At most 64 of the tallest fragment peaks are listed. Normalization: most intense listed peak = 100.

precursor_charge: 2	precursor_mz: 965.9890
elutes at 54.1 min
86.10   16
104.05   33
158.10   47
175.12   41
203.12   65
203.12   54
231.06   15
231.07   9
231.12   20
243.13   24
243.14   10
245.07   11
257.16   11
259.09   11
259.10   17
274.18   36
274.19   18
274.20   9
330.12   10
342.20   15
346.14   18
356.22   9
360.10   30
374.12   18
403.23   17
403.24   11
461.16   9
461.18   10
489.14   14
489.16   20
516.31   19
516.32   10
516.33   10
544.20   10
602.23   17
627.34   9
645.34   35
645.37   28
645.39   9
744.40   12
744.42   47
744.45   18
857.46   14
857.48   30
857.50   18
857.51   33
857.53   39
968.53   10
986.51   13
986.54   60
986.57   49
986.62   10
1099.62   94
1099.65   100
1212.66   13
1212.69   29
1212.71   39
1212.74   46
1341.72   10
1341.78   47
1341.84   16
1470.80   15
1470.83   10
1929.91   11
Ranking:
1. MVDDEEILELVELEVR	0.99
Modified residues: none; Calculated mass: 1929.9605 Da; Explained intensity: 47%; Backbone bonds with an ion: 14 of 15; Source protein: Elongation factor Tu (tuf, A0ABN8UYK9); Species: Streptomyces globisporus; Measured neutral mass: 1929.963 Da; Peptide ends: one end was not made by the enzyme
Ion assignments:
ion	m/z
imm. L/I	86.10
imm. M	104.05
y1	175.12
a2	203.12
b2	231.12
internal-EI	243.13
y2-NH3	257.16
y2	274.18
internal-ELV	342.20
b3	346.14
internal-DDE	360.10
y3	403.23
b4	461.16
y4	516.31
y5-H2O	627.34
y5	645.34
y6	744.42
y7	857.51
y8-H2O	968.53
y8	986.54
y9	1099.65
y10	1212.71
y11	1341.78
y12	1470.80

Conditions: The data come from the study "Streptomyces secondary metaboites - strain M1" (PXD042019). Sample source (organism): Streptomyces globisporus. The sample: strain: M1 (rhizosphere isolate); material: mycelium (intracellular proteins); time: 3 days; extract: tryptic/Lys-C peptides of TCA-precipitated protein. Proteins were cut into peptides with trypsin. These spectra were measured on TripleTOF 5600.